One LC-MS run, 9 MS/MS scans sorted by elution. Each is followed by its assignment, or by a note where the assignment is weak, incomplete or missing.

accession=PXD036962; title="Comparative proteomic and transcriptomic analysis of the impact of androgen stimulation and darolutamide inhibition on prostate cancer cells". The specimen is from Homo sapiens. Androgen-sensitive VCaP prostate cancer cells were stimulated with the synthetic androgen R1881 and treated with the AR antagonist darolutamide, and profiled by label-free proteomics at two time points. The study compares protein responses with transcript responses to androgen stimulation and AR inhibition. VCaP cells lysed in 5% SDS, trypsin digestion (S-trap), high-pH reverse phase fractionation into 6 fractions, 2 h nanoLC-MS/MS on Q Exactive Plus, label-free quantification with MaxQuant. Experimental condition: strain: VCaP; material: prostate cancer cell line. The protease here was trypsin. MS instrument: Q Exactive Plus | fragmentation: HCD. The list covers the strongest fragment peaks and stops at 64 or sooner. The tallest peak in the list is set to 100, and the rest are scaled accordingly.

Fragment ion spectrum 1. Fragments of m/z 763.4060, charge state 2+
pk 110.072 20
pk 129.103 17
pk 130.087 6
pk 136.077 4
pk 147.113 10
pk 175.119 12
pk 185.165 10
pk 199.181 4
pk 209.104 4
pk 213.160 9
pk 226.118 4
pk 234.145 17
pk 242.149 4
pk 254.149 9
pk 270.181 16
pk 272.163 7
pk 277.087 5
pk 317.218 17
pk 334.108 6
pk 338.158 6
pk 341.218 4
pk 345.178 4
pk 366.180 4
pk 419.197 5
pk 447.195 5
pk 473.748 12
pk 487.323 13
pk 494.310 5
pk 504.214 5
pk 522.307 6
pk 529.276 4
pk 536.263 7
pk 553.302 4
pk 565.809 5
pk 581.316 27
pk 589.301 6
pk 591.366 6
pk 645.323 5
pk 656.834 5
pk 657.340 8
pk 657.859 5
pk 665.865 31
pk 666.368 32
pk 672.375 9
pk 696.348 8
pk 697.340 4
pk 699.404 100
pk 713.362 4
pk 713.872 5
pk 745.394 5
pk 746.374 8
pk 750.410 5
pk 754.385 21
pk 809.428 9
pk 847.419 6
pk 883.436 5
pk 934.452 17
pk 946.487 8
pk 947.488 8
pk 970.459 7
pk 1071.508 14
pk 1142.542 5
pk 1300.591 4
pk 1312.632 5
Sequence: VLGLAHSTTGPQESK as its M+1 isotope
ID confidence: firm, 99%
Other candidates: nothing close
Molecular formula: C65H109N19O23 | Species: Homo sapiens | Observed mass: 1524.797 Da (M+1 peak)
Fragment annotation: 754.385: precursor-NH3(2+), 110.072: imm(H), 234.145: y2, 129.103: y1-H2O, 934.452: y9, 270.181: b3, 1071.508: y10, 147.113: y1, 185.165: a2, 213.160: b2, 746.374: y7, 657.340: y13(2+) 13C, 536.263: y10(2+), 591.366: b6, 130.087: y1-NH3, 847.419: y8, 656.834: y13(2+), 1142.542: y11, 645.323: y6, 1312.632: y13, 242.149: GLA internal, 345.178: y3-H2O, 713.362: y14(2+)

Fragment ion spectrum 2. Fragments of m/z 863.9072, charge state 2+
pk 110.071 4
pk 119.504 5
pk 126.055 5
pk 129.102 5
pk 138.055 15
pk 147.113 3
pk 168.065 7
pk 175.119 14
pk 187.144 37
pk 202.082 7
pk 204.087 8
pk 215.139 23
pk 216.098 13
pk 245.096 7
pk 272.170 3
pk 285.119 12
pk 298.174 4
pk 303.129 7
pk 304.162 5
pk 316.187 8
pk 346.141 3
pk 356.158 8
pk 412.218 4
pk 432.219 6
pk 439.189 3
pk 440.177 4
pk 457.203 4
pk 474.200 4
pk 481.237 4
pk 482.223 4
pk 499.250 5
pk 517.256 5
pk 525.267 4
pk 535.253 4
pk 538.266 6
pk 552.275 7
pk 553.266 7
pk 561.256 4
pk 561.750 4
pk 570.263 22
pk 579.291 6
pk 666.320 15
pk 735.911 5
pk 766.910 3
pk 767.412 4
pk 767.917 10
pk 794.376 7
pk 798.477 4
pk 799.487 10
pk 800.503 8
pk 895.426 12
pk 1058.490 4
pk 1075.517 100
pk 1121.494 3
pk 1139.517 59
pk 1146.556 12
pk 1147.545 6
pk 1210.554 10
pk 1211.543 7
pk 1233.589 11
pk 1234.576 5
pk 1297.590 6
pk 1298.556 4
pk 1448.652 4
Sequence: TLTNSAPM(ox)TQSFQER
ID confidence: firm, 99%
Other candidates: nothing close
Molecular formula: C71H115N21O27S | Species: Homo sapiens | Observed mass: 1725.800 Da | Specificity: one end was not made by the enzyme
Fragment annotation: 1075.517: y9-CH4SO, 1139.517: y9, 187.144: a2, 215.139: b2, 570.263: y9(2+), 666.320: y5, 175.119: y1, 216.098: TN internal, 1146.556: y10-CH4SO, 285.119: TNS-H2O internal, 895.426: y7, 1233.589: y11-CH4SO, 1210.554: y10, 316.187: b3, 794.376: y6, 303.129: TNS internal, 202.082: NS internal, 245.096: PM(ox) internal, 579.291: y4, 538.266: y9-CH4SO(2+), 432.219: y3, 1297.590: y11, 499.250: b5-H2O, 304.162: y2, 517.256: b5, 561.750: y9-NH3(2+), 561.256: y9-H2O(2+), 474.200: PM(ox)TQ internal, 298.174: b3-H2O, 412.218: b4-H2O, 346.141: PM(ox)T internal

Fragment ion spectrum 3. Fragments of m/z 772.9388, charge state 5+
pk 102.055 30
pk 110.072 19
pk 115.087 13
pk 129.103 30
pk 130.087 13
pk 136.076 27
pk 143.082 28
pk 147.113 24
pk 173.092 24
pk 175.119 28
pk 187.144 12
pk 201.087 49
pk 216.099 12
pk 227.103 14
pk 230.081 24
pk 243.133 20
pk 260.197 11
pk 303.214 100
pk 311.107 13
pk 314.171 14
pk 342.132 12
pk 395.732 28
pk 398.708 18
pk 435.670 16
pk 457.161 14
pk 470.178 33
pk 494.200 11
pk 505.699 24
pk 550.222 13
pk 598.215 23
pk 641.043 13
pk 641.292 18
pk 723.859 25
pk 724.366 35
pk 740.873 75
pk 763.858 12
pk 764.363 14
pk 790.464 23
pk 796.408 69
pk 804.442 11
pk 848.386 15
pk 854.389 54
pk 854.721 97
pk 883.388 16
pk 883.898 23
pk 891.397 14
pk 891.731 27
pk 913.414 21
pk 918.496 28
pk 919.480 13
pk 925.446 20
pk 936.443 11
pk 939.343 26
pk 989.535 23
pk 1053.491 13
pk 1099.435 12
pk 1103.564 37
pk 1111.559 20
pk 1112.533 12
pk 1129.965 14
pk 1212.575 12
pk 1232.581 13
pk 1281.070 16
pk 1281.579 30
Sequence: YM(ox)GTESQGSAAAEPEDDSFHWTPHTSVEPGHSDKR as its M+1 isotope
ID confidence: good, 90%
Other candidates: nothing close
Molecular formula: C163H235N47O61S | Species: Homo sapiens | Observed mass: 3859.658 Da (M+1 peak)
Fragment annotation: 303.214: y2, 854.721: y22(3+) 13C, 796.408: y7, 854.389: y22(3+), 724.366: y13(2+) 13C, 102.055: imm(E), 1281.579: y22(2+) 13C, 175.119: y1, 136.076: imm(Y), 939.343: b9-H2O, 723.859: y13(2+), 598.215: b5, 1111.559: y10, 925.446: y8, 110.072: imm(H), 398.708: y7(2+), 1281.070: y22(2+), 457.161: PEDD internal, 311.107: b2, 216.099: GSA internal, 1099.435: b11, 342.132: PED internal, 494.200: PGHSD internal

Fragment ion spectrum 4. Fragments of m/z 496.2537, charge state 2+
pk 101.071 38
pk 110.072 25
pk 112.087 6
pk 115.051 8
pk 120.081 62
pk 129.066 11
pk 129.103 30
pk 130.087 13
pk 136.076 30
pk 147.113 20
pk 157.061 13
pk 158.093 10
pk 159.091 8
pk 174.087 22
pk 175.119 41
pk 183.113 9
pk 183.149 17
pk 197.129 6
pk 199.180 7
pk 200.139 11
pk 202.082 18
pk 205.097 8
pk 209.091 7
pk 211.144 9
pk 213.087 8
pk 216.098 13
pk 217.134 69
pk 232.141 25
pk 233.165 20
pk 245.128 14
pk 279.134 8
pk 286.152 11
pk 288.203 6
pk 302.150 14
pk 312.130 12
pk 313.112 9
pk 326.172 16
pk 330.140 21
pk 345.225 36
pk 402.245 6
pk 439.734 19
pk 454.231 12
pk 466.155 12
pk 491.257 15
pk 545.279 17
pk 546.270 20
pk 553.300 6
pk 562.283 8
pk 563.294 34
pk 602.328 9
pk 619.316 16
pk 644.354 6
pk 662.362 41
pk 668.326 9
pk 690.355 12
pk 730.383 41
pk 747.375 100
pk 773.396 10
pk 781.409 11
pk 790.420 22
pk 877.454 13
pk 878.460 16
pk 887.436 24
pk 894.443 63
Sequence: NSQVW(diox)LGR
ID confidence: good, 90%
Other candidates: nothing close
Molecular formula: C42H66N14O14 | Species: Homo sapiens | Observed mass: 990.493 Da
Fragment annotation: 175.119: y1, 662.362: y5, 101.071: imm(Q), 345.225: y3, 563.294: y4, 232.141: y2, 790.420: y6, 174.087: a2, 330.140: b3, 546.270: y4-NH3, 202.082: b2, 545.279: y4-H2O, 877.454: y7, 312.130: b3-H2O, 773.396: y6-NH3, 158.093: y1-NH3, 313.112: b3-NH3, 159.091: imm(W), 112.087: imm(R-NH3)

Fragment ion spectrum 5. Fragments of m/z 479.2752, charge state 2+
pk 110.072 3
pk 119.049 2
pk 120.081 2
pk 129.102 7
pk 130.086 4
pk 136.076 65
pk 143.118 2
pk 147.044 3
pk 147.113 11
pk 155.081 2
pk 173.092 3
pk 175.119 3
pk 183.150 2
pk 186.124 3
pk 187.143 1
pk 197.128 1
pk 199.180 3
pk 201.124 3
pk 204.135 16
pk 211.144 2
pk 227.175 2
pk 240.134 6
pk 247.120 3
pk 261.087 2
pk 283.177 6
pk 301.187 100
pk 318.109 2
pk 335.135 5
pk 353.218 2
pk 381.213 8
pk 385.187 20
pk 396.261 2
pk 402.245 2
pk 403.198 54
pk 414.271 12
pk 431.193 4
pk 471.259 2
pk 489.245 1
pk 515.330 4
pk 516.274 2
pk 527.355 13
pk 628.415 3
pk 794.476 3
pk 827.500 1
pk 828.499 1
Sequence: YD(-h2o)GIILPGK
ID confidence: good, 90%
Other candidates: nothing close
Molecular formula: C46H72N10O12 | Species: Homo sapiens | Observed mass: 956.536 Da
Fragment annotation: 301.187: y3, 136.076: imm(Y), 403.198: a4, 204.135: y2, 527.355: y5, 414.271: y4, 147.113: y1, 381.213: D(-h2o)GII internal, 129.102: y1-H2O, 283.177: y3-H2O, 431.193: b4, 130.086: y1-NH3, 186.124: y2-H2O, 199.180: II-CO internal, 794.476: y8, 155.081: PG internal, 318.109: b3, 227.175: II internal, 183.150: LP-CO internal, 396.261: y4-H2O, 261.087: b2, 211.144: LP internal

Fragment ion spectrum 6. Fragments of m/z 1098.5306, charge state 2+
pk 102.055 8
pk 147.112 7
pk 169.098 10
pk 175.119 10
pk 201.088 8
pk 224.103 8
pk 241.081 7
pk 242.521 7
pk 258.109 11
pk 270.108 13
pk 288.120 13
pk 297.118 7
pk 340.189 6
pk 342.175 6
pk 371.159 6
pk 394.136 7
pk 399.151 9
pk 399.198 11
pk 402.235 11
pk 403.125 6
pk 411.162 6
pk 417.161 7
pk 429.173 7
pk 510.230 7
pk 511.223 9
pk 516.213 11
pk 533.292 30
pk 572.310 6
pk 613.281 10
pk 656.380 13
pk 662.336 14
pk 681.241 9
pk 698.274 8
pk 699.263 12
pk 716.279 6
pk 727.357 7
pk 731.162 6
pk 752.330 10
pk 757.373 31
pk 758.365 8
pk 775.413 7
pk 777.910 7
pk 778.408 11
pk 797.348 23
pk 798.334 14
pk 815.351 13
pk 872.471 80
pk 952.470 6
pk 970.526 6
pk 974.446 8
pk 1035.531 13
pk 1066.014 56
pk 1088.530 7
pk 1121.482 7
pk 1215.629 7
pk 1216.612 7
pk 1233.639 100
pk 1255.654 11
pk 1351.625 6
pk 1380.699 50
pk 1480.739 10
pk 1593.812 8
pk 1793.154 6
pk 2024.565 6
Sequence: ESAEGQNVFPTYPLEGSELK as its M+1 isotope
ID confidence: firm, 99%
Other candidates: nothing close
Molecular formula: C97H147N23O35 | Species: Homo sapiens | Observed mass: 2195.047 Da (M+1 peak)
Fragment annotation: 1233.639: y11, 872.471: y8, 1380.699: y12, 533.292: y5, 797.348: b8-H2O, 662.336: y6, 270.108: b3-H2O, 288.120: b3, 1035.531: y9, 815.351: b8, 699.263: b7-NH3, 399.198: GQNV internal, 258.109: AEG internal, 613.281: PLEGSE internal, 399.151: b4-H2O, 698.274: b7-H2O, 102.055: a1, 201.088: AE internal, 1593.812: y14, 1215.629: y11-H2O, 1216.612: y11-NH3, 147.112: y1, 429.173: EGQN internal, 775.413: y7, 417.161: b4, 572.310: PTYPL internal, 342.175: QNV internal, 716.279: b7

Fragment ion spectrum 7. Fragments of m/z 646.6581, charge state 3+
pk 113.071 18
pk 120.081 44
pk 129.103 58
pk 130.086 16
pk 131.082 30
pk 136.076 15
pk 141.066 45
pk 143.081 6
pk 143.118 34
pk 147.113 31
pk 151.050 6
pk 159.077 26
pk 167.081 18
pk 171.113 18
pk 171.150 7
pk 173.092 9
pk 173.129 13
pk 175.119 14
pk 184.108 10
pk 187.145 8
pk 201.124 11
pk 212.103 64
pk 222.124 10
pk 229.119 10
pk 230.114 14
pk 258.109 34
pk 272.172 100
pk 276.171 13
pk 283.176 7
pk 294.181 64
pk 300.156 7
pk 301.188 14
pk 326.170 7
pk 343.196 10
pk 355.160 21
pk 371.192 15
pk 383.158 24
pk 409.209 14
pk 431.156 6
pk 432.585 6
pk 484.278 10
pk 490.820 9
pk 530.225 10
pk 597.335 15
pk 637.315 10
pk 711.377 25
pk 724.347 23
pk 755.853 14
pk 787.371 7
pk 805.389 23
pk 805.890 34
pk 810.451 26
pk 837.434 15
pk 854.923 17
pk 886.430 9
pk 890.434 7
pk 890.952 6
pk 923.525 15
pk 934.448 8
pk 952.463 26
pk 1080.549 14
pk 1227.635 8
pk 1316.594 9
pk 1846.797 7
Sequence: GTAVVN(-nh3)GEFKDLSLDDFK
ID confidence: fair, 70%
Other candidates: nothing close
Observed mass: 1936.952 Da
Fragment annotation: 212.103: b3-H2O, 294.181: y2, 129.103: y1-H2O, 141.066: b2-H2O, 120.081: imm(F), 805.890: y14(2+) 13C, 143.118: AV-CO internal, 147.113: y1, 131.082: a2, 159.077: b2, 952.463: y8, 383.158: VN(-nh3)GE internal, 805.389: y14(2+), 724.347: y6, 171.113: AV internal, 854.923: y15(2+), 130.086: y1-NH3, 837.434: y7, 755.853: y13(2+), 1080.549: y9, 409.209: y3, 230.114: b3, 276.171: y2-H2O, 173.129: LS-CO internal, 201.124: LS internal, 229.119: DL internal, 637.315: y5, 173.092: TA internal, 934.448: y8-H2O, 1227.635: y10, 890.434: y16(2+), 431.156: N(-nh3)GEF internal

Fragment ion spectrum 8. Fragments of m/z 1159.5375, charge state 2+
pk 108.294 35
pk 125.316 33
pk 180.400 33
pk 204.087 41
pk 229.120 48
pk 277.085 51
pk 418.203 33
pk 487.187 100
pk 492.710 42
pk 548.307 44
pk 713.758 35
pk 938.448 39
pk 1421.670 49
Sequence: EM(ox)VEMLFSDDSDLQLATTQK as its M+1 isotope
ID confidence: tentative, 60%
Other candidates: nothing close
Observed mass: 2317.060 Da (M+1 peak)
Fragment annotation: 487.187: b4-H2O, 277.085: b2, 1421.670: y13, 229.120: VE internal, 548.307: y5

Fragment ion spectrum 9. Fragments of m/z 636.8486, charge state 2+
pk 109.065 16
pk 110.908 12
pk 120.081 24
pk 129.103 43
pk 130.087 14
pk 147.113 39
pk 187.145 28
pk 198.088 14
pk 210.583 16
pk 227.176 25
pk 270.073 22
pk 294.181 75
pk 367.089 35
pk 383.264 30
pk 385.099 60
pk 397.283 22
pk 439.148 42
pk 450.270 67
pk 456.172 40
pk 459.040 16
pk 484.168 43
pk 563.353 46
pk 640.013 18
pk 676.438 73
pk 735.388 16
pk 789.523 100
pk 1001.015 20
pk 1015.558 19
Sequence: D(-h2o)GDDVIIIGVFK
ID confidence: tentative, 40%
Other candidates: DGD(-h2o)DVIIIGVFK (tentative, 40%); DGDD(-h2o)VIIIGVFK (speculative, 5%)
Species: Homo sapiens | Observed mass: 1271.683 Da
Fragment annotation (first sequence): 789.523: y7, 294.181: y2, 676.438: y6, 450.270: y4, 385.099: b4, 563.353: y5, 484.168: b5, 129.103: y1-H2O, 456.172: a5, 147.113: y1, 367.089: b4-H2O, 383.264: IIGV internal, 227.176: II internal, 120.081: imm(F), 397.283: IIIG internal, 270.073: b3, 130.087: y1-NH3